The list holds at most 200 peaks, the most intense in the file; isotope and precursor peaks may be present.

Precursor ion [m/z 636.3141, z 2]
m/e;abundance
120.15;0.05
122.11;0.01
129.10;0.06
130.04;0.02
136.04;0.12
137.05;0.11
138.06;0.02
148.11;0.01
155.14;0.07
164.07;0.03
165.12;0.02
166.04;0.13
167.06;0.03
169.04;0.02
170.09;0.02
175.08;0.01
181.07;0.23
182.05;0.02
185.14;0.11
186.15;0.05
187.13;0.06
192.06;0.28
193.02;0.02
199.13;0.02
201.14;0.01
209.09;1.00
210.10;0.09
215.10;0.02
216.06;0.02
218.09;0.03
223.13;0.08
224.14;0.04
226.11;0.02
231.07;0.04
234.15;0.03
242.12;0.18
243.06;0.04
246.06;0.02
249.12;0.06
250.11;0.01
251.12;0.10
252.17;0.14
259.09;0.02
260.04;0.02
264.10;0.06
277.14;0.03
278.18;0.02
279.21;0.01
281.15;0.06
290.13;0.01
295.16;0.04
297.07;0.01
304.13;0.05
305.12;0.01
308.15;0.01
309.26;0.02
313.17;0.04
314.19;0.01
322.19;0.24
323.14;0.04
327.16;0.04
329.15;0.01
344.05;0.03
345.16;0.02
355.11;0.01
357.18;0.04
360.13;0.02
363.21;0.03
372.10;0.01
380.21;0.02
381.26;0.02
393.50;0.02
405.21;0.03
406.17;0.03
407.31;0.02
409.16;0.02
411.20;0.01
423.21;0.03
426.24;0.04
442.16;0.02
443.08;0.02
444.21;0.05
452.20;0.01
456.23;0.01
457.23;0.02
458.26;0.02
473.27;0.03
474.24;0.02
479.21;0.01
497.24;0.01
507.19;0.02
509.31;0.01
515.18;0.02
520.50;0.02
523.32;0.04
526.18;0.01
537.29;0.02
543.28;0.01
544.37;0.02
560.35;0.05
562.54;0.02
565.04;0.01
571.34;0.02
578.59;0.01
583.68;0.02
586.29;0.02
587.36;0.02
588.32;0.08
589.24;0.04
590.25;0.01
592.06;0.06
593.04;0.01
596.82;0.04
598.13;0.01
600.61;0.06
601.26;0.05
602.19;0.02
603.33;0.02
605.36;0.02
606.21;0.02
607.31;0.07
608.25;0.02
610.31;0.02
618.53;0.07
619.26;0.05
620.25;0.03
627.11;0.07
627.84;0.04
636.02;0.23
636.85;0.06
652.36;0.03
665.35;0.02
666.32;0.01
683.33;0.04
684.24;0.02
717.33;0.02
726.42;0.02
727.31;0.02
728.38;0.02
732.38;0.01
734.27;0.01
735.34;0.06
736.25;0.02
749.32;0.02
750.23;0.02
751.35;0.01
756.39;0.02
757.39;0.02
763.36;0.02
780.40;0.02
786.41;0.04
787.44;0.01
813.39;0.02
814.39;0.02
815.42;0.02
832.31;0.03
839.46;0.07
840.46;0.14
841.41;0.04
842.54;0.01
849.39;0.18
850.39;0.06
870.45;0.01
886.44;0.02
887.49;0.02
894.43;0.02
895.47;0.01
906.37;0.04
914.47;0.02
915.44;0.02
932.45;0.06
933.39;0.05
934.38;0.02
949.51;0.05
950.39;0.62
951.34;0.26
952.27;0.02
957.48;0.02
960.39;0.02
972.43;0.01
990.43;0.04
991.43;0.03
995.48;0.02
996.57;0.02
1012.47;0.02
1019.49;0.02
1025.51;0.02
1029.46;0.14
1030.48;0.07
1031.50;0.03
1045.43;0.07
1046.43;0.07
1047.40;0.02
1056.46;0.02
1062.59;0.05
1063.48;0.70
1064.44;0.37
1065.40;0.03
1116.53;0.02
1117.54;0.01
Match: AHLTNQYMQR[+10.0083]
Certainty: very strong
Next best: n/a
Molecular formula: C47[13C]6H84N14[15N]4O16S
Precursor mass error: +1.6 ppm
Explained intensity: 45%
Backbone bonds with an ion: 8 of 9
Stretches of unproven order: A1-H2
Peaks accounted for: 136.04 Y immonium | 181.07 a_2 | 185.14 y_1 | 192.06 b_2-NH3 | 209.09 b_2 | 295.16 y_2-H2O | 304.13 b_3-H2O | 313.17 y_2 | 322.19 b_3 | 405.21 b_4-H2O | 423.21 b_4 | 426.24 y_3-H2O | 444.21 y_3 | 607.31 y_4 | 608.25 y_4 13C | 665.35 b_6 | 735.34 y_5 | 736.25 y_5 13C | 832.31 y_6-NH3 | 849.39 y_6 | 850.39 y_6 13C | 932.45 y_7-H2O | 950.39 y_7 | 951.34 y_7 13C | 1063.48 y_8 | 1064.44 y_8 13C

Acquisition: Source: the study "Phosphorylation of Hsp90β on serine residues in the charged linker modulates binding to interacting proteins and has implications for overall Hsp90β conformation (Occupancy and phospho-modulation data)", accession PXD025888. The sample was obtained from Homo sapiens. Recorded on Orbitrap Fusion. MS2 resolution: low (0.5 m/z tolerance).